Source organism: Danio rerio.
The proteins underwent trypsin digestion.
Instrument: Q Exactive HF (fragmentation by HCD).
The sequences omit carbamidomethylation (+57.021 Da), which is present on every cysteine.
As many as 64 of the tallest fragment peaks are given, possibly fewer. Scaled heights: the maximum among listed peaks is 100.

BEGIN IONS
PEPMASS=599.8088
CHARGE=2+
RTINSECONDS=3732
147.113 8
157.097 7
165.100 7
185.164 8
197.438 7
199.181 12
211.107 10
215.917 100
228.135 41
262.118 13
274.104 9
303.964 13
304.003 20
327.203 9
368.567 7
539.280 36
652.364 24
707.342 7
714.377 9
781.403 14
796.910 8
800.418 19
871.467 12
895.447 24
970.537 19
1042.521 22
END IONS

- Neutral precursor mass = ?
  Computed: 1197.603 Da. Method: (m/z − 1.00728) × 2.

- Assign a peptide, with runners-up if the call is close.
  #1 GVFNEIGATYK (99%)

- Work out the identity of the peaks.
  y1 +K 147.113, y5 539.280, y6 +I 652.364, y7 +E 781.403, y8 +N 895.447, y9 +F 1042.521, b2 +GV 157.097